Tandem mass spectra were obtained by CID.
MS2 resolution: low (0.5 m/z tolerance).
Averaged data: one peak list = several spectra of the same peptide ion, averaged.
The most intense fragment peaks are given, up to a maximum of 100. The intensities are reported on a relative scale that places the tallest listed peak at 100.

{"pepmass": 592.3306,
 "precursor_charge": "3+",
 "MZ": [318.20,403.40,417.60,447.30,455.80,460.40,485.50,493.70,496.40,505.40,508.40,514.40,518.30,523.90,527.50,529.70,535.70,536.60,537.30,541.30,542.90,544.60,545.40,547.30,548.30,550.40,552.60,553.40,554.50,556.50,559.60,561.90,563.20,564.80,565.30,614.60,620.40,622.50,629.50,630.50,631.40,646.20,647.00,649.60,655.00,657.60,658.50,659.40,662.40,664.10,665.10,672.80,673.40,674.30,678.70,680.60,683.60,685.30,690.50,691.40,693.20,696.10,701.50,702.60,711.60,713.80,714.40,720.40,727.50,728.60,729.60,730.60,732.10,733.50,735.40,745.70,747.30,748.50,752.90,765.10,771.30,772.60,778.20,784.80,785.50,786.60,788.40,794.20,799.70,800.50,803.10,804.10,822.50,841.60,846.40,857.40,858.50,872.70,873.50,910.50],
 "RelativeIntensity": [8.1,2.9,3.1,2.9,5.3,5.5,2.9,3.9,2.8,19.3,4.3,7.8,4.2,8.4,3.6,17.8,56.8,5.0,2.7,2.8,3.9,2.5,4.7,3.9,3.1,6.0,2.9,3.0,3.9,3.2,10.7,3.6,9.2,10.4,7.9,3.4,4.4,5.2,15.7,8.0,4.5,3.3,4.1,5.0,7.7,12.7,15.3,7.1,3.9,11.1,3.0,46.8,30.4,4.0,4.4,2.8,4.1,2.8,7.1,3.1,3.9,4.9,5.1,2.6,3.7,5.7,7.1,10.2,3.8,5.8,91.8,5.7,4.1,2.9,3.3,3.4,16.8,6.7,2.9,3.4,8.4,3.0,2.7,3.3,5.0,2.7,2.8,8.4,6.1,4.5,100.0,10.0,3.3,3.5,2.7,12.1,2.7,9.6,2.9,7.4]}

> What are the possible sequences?
GLM[Oxidation]ISTFHTLGLDIIK
Posterior probability: 99%

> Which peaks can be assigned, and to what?
658.50 [y6] | 872.70 [y8] | 505.40 [y9 2+] | 629.50 [y11 2+] | 672.80 [y12 2+] | 729.60 [y13 2+] | 803.10 [y14 2+] | 535.70 [y14 3+] | 318.20 [b3] | 518.30 [b5] | 559.60 [b10 2+] | 664.10 [y12-H2O 2+] | 794.20 [y14-H2O 2+] | 659.40 [y6 isotope]

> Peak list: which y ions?
y6, y8, y9, y11, y12, y13 and y14.